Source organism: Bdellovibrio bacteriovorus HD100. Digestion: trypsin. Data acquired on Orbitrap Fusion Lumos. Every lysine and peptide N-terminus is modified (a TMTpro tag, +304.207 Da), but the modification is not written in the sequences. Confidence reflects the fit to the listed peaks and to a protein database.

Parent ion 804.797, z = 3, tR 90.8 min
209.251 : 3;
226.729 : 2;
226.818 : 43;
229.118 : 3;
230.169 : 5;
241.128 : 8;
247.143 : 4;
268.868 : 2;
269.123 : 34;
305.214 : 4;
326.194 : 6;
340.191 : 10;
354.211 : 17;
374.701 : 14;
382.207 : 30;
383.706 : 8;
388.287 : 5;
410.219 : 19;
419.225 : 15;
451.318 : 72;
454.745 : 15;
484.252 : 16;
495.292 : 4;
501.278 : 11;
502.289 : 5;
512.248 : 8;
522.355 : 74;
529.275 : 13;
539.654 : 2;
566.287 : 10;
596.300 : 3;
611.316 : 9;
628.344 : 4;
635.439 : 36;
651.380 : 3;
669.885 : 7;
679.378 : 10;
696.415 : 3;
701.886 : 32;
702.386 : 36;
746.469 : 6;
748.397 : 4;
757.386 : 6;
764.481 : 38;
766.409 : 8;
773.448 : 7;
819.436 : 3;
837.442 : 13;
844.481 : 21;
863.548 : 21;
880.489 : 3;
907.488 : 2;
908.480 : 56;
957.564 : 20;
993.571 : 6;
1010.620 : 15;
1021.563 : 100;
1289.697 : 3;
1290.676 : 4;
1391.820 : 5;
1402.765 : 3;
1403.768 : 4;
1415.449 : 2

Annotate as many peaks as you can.
451.318 -> y1+ | 522.355 -> y2+ | 635.439 -> y3+ | 764.481 -> y4+ | 863.548 -> y5+ | 1010.620 -> y6+ | 1391.820 -> y10+ | 696.415 -> y10++ | 566.287 -> b2+ | 679.378 -> b3+ | 766.409 -> b4+ | 837.442 -> b5+ | 908.480 -> b6+ | 1021.563 -> b7+ | 1402.765 -> b11+ | 746.469 -> y4-H2O+ | 748.397 -> b4-H2O+ | 773.448 -> b5-CH4SO+ | 819.436 -> b5-H2O+ | 844.481 -> b6-CH4SO+ | 957.564 -> b7-CH4SO+ | 651.380 -> a3+ | 880.489 -> a6+ | 993.571 -> a7+ | 229.118 -> int VE | 247.143 -> int FV | 269.123 -> int PGN | 382.207 -> int LPGN | 529.275 -> int PGNLF | 628.344 -> int PGNLFV | 305.214 -> whole tag | 1403.768 -> b11+ M+1

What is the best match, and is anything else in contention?
M[Oxidation]NLSAALPGNLFVELAK
Confidence: 99%
Lower-ranked matches: none found

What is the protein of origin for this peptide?
Probable periplasmic serine endoprotease DegP-like (algY, Q6MJH7), residues 31 to 47.

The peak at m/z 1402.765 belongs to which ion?
The ion b11+ gives the peak at m/z 1402.765; it corresponds to the first 11 residues (MNLSAALPGNL), charge 1+.

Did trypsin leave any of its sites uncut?
No missed sites.

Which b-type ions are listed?
b2, b3, b4, b5, b6, b7 and b11.